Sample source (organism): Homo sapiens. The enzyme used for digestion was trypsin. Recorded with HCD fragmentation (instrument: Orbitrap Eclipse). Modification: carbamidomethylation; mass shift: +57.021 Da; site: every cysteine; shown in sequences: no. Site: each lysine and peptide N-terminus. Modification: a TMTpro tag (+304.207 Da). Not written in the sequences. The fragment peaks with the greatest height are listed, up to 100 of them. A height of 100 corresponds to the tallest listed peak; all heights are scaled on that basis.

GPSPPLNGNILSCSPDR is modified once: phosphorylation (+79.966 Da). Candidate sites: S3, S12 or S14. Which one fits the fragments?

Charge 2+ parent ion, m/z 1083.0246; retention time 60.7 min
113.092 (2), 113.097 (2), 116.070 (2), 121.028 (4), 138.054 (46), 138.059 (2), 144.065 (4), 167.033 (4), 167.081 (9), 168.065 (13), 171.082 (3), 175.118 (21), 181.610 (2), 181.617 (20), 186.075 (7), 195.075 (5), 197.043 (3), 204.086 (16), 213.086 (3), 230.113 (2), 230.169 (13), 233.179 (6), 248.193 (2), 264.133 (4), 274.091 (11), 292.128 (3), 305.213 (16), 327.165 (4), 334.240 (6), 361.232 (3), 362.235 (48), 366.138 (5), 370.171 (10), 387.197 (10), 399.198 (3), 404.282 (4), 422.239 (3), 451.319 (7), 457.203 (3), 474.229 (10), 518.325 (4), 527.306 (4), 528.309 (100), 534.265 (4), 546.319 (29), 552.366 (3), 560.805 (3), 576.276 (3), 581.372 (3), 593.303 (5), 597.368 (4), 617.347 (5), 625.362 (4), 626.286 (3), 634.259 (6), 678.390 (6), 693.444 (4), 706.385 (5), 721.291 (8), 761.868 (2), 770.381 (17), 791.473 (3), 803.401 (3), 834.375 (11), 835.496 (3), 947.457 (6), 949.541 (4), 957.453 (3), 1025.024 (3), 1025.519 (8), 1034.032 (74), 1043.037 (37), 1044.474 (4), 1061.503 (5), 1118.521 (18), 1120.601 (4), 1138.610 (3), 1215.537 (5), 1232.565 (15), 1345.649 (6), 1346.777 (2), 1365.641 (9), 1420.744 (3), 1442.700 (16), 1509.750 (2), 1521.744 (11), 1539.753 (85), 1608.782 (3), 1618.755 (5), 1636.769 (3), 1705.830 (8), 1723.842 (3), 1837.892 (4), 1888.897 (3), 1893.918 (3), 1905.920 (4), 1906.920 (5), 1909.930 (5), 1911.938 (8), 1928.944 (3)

Evidence: y(14)++ at 770.381, y(10) at 1118.521 and y(14) at 1539.753. Fits S3. Does not fit S12. The modification must be on S3, not on S14, to fit y(14)++ at 770.381, y(10) at 1118.521 and y(14) at 1539.753. Site: S3. Peptide: GPS(+79.97)PPLNGNILSCSPDR.

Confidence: secure, 99%
What each peak is: y(1) at 175.118; int(PD) at 213.086; intact tag at 305.213; a(1) at 334.240; b(1) at 362.235; y(3)-NH3 at 370.171; y(3) at 387.197; int(LNGN) at 399.198; int(PPLN) at 422.239; y(4)-NH3 at 457.203; y(4) at 474.229; b(3)-H3PO4 at 528.309; int(PPLNGN) at 593.303; b(4)-H3PO4 at 625.362; b(3) at 626.286; y(5) at 634.259; y(6) at 721.291; y(14)-NH3++ at 761.868; y(14)++ at 770.381; y(7) at 834.375; b(6)-H3PO4 at 835.496; y(8) at 947.457; b(7)-H3PO4 at 949.541; p-H3PO4++ at 1034.032; y(9)-NH3 at 1044.474; y(9) at 1061.503; y(10) at 1118.521; b(9)-H3PO4 at 1120.601; y(11)-NH3 at 1215.537; y(11) at 1232.565; y(12) at 1345.649; b(11)-H3PO4 at 1346.777; y(13) at 1442.700; y(14)-H2O at 1521.744; y(14) at 1539.753; y(15)-H3PO4 at 1608.782; y(16)-H3PO4 at 1705.830